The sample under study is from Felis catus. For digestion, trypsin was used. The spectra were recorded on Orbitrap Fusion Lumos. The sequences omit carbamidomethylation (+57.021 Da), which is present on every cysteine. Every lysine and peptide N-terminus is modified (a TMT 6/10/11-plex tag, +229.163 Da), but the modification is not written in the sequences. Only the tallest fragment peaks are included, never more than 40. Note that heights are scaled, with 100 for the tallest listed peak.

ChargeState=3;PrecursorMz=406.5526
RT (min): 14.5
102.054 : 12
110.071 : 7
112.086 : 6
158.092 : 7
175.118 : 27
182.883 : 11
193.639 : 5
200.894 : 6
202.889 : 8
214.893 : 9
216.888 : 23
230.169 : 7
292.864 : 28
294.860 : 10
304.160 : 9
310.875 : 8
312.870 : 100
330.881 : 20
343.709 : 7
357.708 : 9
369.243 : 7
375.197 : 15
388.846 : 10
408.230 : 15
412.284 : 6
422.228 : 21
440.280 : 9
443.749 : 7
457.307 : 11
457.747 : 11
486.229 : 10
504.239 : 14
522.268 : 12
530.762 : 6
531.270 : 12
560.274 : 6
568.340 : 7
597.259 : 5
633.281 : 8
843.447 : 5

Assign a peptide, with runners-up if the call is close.
RAQEEAER (near certain)

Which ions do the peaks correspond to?
102.054 (imm E); 112.086 (imm R-NH3); 158.092 (y1-NH3); 175.118 (y1); 193.639 (b1++); 230.169 (tag ion); 304.160 (y2); 357.708 (b4++); 375.197 (y3); 422.228 (b5++); 440.280 (b2-NH3); 457.307 (b2); 457.747 (b6++); 486.229 (y4-H2O); 504.239 (y4); 522.268 (b7++); 568.340 (b3-NH3); 633.281 (y5); 843.447 (b5)

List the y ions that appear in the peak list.
y1, y2, y3, y4 and y5.

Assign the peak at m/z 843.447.
mz=843.447; ion=b5; description=the first 5 residues (RAQEE), charge 1+

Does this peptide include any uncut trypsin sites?
Missed cleavages: 1; C-terminal to R1.